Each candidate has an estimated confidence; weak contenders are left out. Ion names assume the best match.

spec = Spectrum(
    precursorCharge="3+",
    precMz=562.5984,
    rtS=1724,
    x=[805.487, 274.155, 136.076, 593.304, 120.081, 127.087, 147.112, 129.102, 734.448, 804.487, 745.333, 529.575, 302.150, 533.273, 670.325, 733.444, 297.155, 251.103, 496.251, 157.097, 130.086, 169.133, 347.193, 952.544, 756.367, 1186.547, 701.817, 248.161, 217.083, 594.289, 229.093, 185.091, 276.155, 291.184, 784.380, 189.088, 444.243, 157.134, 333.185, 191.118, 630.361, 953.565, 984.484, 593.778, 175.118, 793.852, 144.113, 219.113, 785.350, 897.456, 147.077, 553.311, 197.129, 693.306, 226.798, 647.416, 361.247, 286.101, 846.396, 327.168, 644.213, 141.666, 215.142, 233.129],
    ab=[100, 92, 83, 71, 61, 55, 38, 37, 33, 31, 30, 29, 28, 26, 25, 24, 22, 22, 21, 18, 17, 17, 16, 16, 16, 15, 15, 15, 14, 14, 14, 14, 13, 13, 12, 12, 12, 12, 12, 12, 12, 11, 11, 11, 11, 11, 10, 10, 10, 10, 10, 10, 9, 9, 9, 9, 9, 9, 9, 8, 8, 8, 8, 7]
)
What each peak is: y1-H2O = 129.102 | y1-NH3 = 130.086 | y1 = 147.112 | a2 = 169.133 | b2 = 197.129 | y2 = 276.155 | y3 = 347.193 | y14^3 = 529.575 | y4 = 533.273 | y10^2 = 593.778 | y5 = 670.325 | y12-NH3^2 = 693.306 | y12^2 = 701.817 | y13^2 = 745.333 | y6 = 784.380 | y14-NH3^2 = 785.350 | y14^2 = 793.852 | y7 = 897.456 | y8 = 984.484 | y10 = 1186.547
Hits:
1. VPSSESDSLNHWAEK (prob. 0.99)
PTMs: none; Chemical formula: C72H108N20O27; Calculated mass: 1684.7693 Da; Mass error: +2.4 ppm; Share of listed intensity explained: 27%; Bond coverage: 12 of 14; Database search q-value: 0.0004; Stretches of unproven order: S4-E5, S6-D7

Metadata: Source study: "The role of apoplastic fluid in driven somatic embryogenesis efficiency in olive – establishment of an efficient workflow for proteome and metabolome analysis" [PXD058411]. The specimen is from Olea europaea subsp. europaea. The study develops a workflow to analyse proteins and metabolites secreted by olive embryogenic cultures into their liquid conditioned medium, to explore factors affecting somatic embryogenesis competence. Secreted proteins were concentrated by lyophilization, precipitated, and identified by LC-MS/MS, while metabolites were profiled by NMR against fresh control medium. Protein digestion was performed with trypsin. MS instrument: Orbitrap Exploris 240.